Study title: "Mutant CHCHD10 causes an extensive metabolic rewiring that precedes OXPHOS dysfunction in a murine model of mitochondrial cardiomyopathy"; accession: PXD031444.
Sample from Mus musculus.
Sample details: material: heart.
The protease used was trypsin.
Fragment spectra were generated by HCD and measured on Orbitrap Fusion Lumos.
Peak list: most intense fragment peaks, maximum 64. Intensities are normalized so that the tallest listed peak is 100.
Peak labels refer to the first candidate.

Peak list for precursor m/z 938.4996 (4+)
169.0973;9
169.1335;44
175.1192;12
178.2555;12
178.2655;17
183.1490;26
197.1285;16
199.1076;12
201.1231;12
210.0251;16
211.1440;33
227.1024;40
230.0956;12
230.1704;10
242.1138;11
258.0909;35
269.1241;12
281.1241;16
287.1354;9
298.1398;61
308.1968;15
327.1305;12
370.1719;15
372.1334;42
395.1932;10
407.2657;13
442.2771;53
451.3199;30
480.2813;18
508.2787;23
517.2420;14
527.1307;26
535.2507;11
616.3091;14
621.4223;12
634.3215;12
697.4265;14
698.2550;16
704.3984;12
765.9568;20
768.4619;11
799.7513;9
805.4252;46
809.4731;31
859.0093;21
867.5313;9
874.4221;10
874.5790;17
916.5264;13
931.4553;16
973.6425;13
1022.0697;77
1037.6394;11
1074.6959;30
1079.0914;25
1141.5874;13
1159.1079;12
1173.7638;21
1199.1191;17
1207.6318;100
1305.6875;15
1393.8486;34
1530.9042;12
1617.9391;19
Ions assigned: 169.0973 -> internal AP, 169.1335 -> internal PV-CO, 175.1192 -> y1, 183.1490 -> internal PL-CO, 197.1285 -> internal PV, 199.1076 -> internal PE-CO, 201.1231 -> b2, 211.1440 -> internal PL, 227.1024 -> internal PE, 230.0956 -> internal PC(cam)-CO, 258.0909 -> internal PC(cam), 269.1241 -> internal GTQ-H2O, 287.1354 -> internal GTQ, 298.1398 -> internal PEA, 308.1968 -> internal PLP, 327.1305 -> internal PND, 372.1334 -> internal PC(cam)N, 395.1932 -> internal PEAP, 407.2657 -> internal PLPV, 442.2771 -> y4, 508.2787 -> internal PEAPL, 616.3091 -> b6-H2O, 634.3215 -> b6, 697.4265 -> y10(2+), 698.2550 -> internal PC(cam)NPND, 765.9568 -> y11(2+), 805.4252 -> y19(3+), 809.4731 -> y12(2+), 859.0093 -> y13(2+), 874.5790 -> y5, 916.5264 -> y14(2+), 931.4553 -> b9, 973.6425 -> y6, 1022.0697 -> y16(2+), 1074.6959 -> y7, 1079.0914 -> y17(2+), 1141.5874 -> b11, 1159.1079 -> y18(2+), 1173.7638 -> y8, 1199.1191 -> y19-NH3(2+), 1207.6318 -> y19(2+), 1305.6875 -> y21(2+), 1393.8486 -> y10, 1530.9042 -> y11, 1617.9391 -> y12
Peptide: VTGTQFPEAPLPVPC(cam)NPNDVSHGYVTVK(tmtpro)PGIR
Chance of being right: 99%
PTMs: carbamidomethylation on C15 and a TMTpro tag on K28 | Chemical formula: C162[13C]7H265N43[15N]2O49S | Bond coverage: 19 of 31 | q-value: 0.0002 | Source protein: Bifunctional epoxide hydrolase 2 (Ephx2, P34914) | Residues: 216-247 | Precursor neutral mass: 3749.969 Da